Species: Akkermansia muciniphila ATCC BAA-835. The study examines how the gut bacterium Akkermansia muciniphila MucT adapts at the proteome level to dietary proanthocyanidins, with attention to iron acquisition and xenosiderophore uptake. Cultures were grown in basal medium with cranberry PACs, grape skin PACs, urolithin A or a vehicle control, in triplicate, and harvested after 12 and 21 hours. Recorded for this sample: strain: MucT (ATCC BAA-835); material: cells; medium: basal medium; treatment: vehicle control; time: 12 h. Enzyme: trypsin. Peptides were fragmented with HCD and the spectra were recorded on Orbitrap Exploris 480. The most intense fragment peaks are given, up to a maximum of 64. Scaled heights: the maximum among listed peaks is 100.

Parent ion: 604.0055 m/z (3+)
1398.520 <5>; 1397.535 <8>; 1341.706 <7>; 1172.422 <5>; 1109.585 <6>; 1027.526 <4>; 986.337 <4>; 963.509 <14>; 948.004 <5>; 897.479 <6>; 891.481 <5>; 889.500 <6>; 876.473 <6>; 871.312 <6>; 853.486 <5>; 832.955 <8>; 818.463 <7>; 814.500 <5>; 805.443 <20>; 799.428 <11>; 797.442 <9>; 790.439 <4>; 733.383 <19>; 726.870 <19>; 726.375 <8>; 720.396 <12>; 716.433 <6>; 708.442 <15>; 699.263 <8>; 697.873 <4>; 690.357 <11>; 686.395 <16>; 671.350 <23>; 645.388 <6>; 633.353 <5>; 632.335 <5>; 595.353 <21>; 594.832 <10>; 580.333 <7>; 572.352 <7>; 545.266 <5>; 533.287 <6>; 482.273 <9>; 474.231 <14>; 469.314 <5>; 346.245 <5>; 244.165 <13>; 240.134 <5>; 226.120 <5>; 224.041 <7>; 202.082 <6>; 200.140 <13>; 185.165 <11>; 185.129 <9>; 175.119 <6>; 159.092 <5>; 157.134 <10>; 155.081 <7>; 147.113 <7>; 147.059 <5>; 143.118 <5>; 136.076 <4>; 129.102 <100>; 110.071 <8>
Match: VLKQPDEWKNGINIR (0.90)
Mods: none
Formula: C81H132N24O23
Theoretical neutral mass: 1808.9897 Da
Precursor error: +2.7 ppm
Organism: Akkermansia muciniphila
Peak labels: [(175.119, "y1"), (572.352, "y5"), (686.395, "y6"), (671.350, "y11^2+"), (799.428, "y13^2+"), (533.287, "y13^3+"), (469.314, "b4"), (726.375, "y12-H2O^2+"), (726.870, "y12-NH3^2+"), (185.165, "a2"), (159.092, "immonium W")]